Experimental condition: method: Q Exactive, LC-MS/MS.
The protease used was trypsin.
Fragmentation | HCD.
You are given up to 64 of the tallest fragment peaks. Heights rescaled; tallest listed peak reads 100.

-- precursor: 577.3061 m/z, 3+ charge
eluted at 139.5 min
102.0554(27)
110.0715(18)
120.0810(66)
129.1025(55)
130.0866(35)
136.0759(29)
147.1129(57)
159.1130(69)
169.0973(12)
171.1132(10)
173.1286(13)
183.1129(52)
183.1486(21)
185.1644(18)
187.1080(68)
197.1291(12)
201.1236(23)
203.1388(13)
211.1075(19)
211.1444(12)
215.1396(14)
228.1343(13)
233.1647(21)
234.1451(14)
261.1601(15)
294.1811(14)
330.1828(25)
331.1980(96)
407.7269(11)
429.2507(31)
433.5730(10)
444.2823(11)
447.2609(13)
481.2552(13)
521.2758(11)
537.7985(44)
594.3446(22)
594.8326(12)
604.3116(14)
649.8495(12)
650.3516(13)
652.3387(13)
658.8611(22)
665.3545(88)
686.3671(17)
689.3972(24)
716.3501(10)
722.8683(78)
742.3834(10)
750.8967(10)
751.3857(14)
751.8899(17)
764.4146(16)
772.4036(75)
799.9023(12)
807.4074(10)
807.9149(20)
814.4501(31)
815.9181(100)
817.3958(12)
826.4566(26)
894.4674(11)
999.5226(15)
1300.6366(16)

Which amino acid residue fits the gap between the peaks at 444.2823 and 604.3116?
The interval measures 160.0293 and matches cysteine (C) with carbamidomethylation, residue mass 160.0306.

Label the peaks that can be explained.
{"102.0554": "Imm-E", "129.1025": "y(1)-H2O", "130.0866": "y(1)-NH3", "147.1129": "y(1)", "159.1130": "a(2)", "169.0973": "b(2)-H2O", "183.1486": "internal PI-CO", "187.1080": "b(2)", "211.1444": "internal PI", "234.1451": "y(2)", "331.1980": "y(3)", "407.7269": "y(7)++", "444.2823": "y(4)", "604.3116": "y(5)", "665.3545": "y(11)++", "722.8683": "y(12)++", "772.4036": "y(13)++", "807.4074": "y(14)-NH3++", "814.4501": "y(7)", "815.9181": "y(14)++"}

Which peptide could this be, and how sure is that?
VSVN[Deamidated]ERVMPIC[Carbamidomethyl]LPSK, probability 99%

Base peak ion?
m/z 815.9181 corresponds to y(14)++, i.e. the last 14 residues (SVNERVMPICLPSK), charge 2+.

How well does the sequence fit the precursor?
The computed m/z is 577.3040; the error is therefore +3.6 ppm.